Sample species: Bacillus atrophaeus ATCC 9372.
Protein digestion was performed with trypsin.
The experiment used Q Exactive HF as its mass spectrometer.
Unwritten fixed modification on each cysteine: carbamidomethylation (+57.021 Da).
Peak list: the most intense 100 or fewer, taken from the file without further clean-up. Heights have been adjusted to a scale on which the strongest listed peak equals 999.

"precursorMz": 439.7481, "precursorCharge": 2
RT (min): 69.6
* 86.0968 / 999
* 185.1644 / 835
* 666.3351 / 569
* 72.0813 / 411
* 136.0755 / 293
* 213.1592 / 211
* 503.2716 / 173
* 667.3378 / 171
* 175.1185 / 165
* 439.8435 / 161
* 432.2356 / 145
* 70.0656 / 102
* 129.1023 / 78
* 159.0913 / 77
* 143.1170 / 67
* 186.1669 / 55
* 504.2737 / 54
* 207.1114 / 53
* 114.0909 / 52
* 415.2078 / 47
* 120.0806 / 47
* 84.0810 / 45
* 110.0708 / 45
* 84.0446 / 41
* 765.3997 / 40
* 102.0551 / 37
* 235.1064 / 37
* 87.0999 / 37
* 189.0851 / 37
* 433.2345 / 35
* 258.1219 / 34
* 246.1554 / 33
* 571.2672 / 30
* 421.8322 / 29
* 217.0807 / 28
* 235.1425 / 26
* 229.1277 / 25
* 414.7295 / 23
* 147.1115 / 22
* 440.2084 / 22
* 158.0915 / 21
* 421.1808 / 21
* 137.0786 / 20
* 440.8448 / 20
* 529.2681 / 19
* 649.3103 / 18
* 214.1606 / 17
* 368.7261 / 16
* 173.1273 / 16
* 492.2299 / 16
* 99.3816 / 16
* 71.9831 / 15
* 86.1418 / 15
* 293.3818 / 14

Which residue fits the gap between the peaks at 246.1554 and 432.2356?
The separation is 186.0802, consistent with tryptophan (W) at residue mass 186.0793.

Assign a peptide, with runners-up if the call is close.
LVYAWAR (firm)

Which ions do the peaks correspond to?
V immonium	72.0813
L/I immonium	86.0968
L/I immonium iso1	87.0999
Y immonium	136.0755
Y immonium iso1	137.0786
y1-NH3+	158.0915
W immonium	159.0913
y1+	175.1185
a2+	185.1644
a2+ iso1	186.1669
internal-YA-CO	207.1114
b2+	213.1592
b2+ iso1	214.1606
y2-NH3+	229.1277
internal-YA	235.1064
y2+	246.1554
internal-AW	258.1219
y3-NH3+	415.2078
y3+	432.2356
y3+ iso1	433.2345
y4+	503.2716
y4+ iso1	504.2737
y5-NH3+	649.3103
y5+	666.3351
y5+ iso1	667.3378
y6+	765.3997

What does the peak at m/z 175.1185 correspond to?
m/z 175.1185 represents y1+, namely the last residue (R), charge 1+.